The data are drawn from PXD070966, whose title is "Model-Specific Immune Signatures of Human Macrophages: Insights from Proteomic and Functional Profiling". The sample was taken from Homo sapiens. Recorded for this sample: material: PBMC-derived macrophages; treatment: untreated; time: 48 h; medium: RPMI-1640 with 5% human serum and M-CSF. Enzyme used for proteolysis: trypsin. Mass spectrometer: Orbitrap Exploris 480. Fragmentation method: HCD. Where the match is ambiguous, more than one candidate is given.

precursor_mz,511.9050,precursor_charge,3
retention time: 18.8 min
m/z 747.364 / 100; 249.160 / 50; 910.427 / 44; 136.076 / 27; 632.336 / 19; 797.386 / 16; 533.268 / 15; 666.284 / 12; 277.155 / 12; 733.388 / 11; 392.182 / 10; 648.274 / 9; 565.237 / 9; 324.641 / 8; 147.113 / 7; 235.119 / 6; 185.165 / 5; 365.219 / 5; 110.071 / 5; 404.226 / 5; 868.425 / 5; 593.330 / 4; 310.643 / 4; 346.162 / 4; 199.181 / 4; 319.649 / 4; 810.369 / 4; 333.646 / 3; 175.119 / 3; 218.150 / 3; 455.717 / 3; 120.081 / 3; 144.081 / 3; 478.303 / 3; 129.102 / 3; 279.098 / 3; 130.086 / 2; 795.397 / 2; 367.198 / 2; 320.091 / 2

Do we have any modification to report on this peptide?
Yes, specifically oxidation on M9.

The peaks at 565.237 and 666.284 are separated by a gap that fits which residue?
A gap of 101.047 fits threonine (T), residue mass 101.048.

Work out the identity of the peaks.
y7 = 797.386, b6 = 666.284, y7-CH4SO = 733.388, b6-H2O = 648.274, b5 = 565.237, b6-H2O²⁺ = 324.641, y1 = 147.113, b2 = 235.119, y3 = 365.219, imm H = 110.071, y8 = 868.425, y5 = 593.330, b6²⁺ = 333.646, y2 = 218.150, imm F = 120.081, y4 = 478.303, y1-H2O = 129.102, y1-NH3 = 130.086, int(GM[Oxidation]D) = 320.091

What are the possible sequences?
HPESNTAGM[Oxidation]DIFAK 99%
Likely also present: IYDVEQTR/2 at m/z 512.26, with y1 = 175.119, b2 = 277.155, b3 = 392.182, y3 = 404.226, y4 = 533.268, y5 = 632.336, y6 = 747.364, y7 = 910.427